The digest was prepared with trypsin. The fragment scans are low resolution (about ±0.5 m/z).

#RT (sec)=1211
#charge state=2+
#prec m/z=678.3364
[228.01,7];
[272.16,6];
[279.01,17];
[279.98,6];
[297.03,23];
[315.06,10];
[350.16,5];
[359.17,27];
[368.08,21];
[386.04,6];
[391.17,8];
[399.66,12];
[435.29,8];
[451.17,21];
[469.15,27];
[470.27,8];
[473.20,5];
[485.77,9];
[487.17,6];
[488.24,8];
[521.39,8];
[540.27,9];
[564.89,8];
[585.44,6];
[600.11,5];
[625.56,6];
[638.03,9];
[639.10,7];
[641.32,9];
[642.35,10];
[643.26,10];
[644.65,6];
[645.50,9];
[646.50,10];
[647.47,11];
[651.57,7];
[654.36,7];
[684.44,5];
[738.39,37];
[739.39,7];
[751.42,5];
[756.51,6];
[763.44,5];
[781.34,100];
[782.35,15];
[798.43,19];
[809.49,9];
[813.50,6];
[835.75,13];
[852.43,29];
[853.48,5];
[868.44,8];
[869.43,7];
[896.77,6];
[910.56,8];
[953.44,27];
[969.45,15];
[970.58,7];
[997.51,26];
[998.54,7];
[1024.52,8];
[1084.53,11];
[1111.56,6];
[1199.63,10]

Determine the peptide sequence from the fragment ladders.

For the precursor at m/z 678.3364 in charge state 2+, the neutral mass is 1354.658 Da.

The y series is read from the C-terminus and starts from water plus a proton (19.018):
y2 272.16: +253.14 = a gap that could be P + R
y3 359.17: +87.01 = S
y4 488.24: +129.07 = E
y ion 798.43: +310.19 = a gap that could be F + Y, or M(+15.99) + Y
y ion 1199.63: +401.20 = residues not identified by this step
What remains between the final y ion and the whole peptide (MH+)? 156.04 = a gap that could be R, or G + V

b ladder (N-terminus first), start = proton (1.007):
b2 228.01: +227.00 = a gap that could be A + R, or K/Q + V, or L/I + N
b3 315.06: +87.05 = S
b4 386.04: +70.98 = A
b5 487.17: +101.13 = T
b ion 868.44: +381.27 = residues not identified by this step
b ion 997.51: +129.07 = E
b ion 1084.53: +87.02 = S
Gap from the last b ion to MH+ - H2O: 253.12 = a gap that could be P + R

Joining the ladders at b 228.01 and y 1199.63: 70.97 = A
Joining the ladders at b 487.17 and y 798.43: 71.07 = A

Putting the steps together: <gap 156.04>ASATA<gap 310.19>ES<gap 253.14>. This is not a full sequence.

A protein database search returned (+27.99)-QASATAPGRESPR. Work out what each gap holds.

156.04 = (+27.99)-Q (calculated 156.053)
310.19 = PGR (calculated 310.175)
253.14 = PR (calculated 253.154)
Whole peptide: calculated 1354.659 Da, measured 1354.658.

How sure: fairly high
Fragment matches: 228.01 (b2+), 272.16 (y2+), 315.06 (b3+), 359.17 (y3+), 368.08 (b4-H2O+), 386.04 (b4+), 399.66 (y7++), 435.29 (y8++), 469.15 (b5-H2O+), 470.27 (b5-H2O+ isotope), 485.77 (y9++), 487.17 (b5+), 488.24 (y4+), 521.39 (y10++), 540.27 (b6-H2O+), 564.89 (y11++), 781.34 (y7-NH3+), 782.35 (y7-NH3+ isotope), 798.43 (y7+), 852.43 (y8-NH3+), 853.48 (y8-NH3+ isotope), 868.44 (b9+), 969.45 (a10+), 997.51 (b10+), 998.54 (b10+ isotope), 1024.52 (y10-NH3+), 1084.53 (b11+), 1111.56 (y11-NH3+), 1199.63 (y12+)